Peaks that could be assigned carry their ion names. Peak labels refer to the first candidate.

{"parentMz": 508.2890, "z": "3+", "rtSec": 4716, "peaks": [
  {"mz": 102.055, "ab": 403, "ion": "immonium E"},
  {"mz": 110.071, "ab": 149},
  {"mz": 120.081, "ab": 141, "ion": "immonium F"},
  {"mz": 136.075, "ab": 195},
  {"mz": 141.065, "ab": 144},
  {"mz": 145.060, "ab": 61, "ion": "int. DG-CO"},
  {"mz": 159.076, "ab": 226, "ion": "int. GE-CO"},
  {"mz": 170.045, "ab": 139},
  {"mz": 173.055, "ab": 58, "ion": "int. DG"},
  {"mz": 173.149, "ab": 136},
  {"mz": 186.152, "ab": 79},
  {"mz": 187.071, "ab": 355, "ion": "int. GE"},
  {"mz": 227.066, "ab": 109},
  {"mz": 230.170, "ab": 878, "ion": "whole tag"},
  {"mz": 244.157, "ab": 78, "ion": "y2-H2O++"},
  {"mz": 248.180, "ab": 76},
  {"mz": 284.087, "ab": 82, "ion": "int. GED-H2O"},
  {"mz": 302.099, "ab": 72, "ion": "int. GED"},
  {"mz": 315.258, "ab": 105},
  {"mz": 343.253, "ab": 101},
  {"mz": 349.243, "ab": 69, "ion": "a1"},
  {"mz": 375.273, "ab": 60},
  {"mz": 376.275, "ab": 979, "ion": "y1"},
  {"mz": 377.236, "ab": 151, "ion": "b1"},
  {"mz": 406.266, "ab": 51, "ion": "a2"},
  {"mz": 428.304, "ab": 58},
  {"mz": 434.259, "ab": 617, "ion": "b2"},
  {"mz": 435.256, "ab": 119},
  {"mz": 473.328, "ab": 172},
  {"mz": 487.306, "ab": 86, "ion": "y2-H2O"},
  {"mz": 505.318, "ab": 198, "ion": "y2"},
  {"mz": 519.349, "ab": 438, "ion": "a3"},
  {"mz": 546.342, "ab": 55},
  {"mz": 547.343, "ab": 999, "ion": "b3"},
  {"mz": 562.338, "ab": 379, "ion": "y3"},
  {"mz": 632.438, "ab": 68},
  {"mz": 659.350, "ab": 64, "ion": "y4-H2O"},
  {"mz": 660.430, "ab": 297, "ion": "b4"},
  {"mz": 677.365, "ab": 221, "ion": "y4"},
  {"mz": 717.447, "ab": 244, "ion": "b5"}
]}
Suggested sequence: [+229.1629]-FGLLGEDGEK[+229.1629]
P(correct): 0.99
Could also be: none close
PTMs: a TMT 6/10/11-plex tag on the N-terminus and a TMT 6/10/11-plex tag on K10 | Calculated mass: 1521.8445 Da | Share of listed intensity explained: 80% | Bond coverage: 9 of 9 | Precursor neutral mass: 1521.845 Da | Order taken from the database: none

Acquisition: This one is from Bos taurus. Sample details: strain: Holstein; material: blood plasma. The peptides result from digestion with trypsin. Tandem mass spectra were obtained on Q Exactive Plus.